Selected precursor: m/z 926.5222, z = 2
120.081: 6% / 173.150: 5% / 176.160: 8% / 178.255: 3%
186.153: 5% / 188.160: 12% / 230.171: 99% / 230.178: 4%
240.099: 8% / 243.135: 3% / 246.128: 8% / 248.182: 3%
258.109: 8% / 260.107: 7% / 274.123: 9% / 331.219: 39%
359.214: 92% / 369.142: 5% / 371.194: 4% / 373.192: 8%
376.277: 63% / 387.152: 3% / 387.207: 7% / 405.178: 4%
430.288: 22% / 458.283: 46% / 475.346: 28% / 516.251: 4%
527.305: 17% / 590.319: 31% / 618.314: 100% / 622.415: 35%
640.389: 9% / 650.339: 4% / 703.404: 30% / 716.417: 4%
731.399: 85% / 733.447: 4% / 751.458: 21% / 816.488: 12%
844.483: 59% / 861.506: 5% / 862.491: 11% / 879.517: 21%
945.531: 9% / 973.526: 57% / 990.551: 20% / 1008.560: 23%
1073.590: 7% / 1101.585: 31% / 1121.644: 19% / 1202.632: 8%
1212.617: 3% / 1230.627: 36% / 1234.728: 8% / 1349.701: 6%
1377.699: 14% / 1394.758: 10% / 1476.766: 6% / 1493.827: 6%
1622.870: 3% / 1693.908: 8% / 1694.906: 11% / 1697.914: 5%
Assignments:
376.277 y1
475.346 y2
622.415 y3
751.458 y4
879.517 y5
1008.560 y6
1121.644 y7
1234.728 y8
1394.758 y9
1493.827 y10
359.214 b1
458.283 b2
618.314 b3
731.399 b4
844.483 b5
973.526 b6
1101.585 b7
1230.627 b8
1377.699 b9
1476.766 b10
733.447 y4-H2O
861.506 y5-H2O
862.491 y5-NH3
990.551 y6-H2O
1212.617 b8-H2O
331.219 a1
430.288 a2
590.319 a3
703.404 a4
816.488 a5
945.531 a6
1073.590 a7
1202.632 a8
1349.701 a9
240.099 internal-EQ-H2O
243.135 internal-LE
246.128 internal-C[+57.0215]L-CO
258.109 internal-EQ
260.107 internal-VC[+57.0215]
274.123 internal-C[+57.0215]L
369.142 internal-EQE-H2O
371.194 internal-LEQ
373.192 internal-VC[+57.0215]L
387.152 internal-EQE
387.207 internal-C[+57.0215]LL
405.178 internal-QEF
516.251 internal-C[+57.0215]LLE
120.081 F immonium
230.171 intact tag
Peptide candidates: {"[+229.1629]-EVC[+57.0215]LLEQEFVK[+229.1629]": 0.99}
Modified residues: a TMT 6/10/11-plex tag on the N-terminus, carbamidomethylation on C3 and a TMT 6/10/11-plex tag on K11
Calculated monoisotopic mass: 1851.0218 Da
Matched intensity: 92%
Backbone bonds with an ion: 10 of 10
Source protein: Elongation factor Ts (tsf, B8FRG4)
Measured neutral mass: 1851.030 Da
Stretches of unproven order: none

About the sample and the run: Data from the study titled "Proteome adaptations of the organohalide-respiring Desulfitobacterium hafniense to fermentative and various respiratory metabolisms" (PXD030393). The sample was prepared from Desulfitobacterium hafniense DCB-2. Conditions of this sample: strain: DCB-2; material: cells; extract: OFF-Gel peptide fraction; fraction: 01. Enzyme used for proteolysis: trypsin. How were the spectra acquired? On Orbitrap Fusion Lumos, using HCD.